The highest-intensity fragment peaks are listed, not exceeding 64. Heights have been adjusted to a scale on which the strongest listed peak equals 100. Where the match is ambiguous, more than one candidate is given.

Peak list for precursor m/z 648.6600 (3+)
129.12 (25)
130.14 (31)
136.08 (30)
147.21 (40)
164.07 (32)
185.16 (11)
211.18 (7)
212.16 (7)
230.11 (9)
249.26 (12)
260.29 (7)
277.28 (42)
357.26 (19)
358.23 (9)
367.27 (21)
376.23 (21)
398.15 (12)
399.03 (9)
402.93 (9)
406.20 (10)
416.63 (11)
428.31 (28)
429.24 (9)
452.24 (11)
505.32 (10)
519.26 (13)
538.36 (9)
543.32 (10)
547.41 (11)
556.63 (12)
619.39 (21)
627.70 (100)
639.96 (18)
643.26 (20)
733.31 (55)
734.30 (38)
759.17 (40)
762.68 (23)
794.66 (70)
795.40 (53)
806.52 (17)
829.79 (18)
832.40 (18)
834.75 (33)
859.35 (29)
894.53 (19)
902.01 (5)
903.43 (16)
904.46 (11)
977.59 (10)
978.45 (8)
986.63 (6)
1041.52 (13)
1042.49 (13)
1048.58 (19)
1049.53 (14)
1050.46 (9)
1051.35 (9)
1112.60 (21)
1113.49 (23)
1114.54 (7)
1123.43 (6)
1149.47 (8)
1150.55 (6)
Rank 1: (+26.02)-HLVENNVAM(+15.99)VHDDAPLK
How sure: more likely than not
Neutral mass: 1942.958 Da
Fragment annotation:
y(1)-H2O 129.12
y(1)-NH3 or b(2)-H2O++ 130.14
a(1) 136.08
y(1) 147.21
b(1) 164.07
a(2) 249.26
y(2) 260.29
b(2) 277.28
y(3) 357.26
b(6)++ 367.27
b(3) 376.23
y(4) 428.31
y(4) iso1 429.24
b(8)++ 452.24
b(4) 505.32
y(5) 543.32
b(5) 619.39
b(6) 733.31
b(13)++ 759.17
b(14)++ 794.66
y(7) 795.40
b(7) 832.40
y(15)++ 834.75
y(8) 894.53
b(8) 903.43
b(8) iso1 904.46
y(9) 1041.52
y(10) 1112.60
b(10) 1149.47
b(10) iso1 1150.55

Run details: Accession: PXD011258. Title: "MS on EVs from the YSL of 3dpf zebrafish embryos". Sample species: Danio rerio. Protein digestion was performed with trypsin. Fragment spectra were generated by HCD and measured on LTQ Orbitrap. Fragment m/z values are accurate only to about 0.5.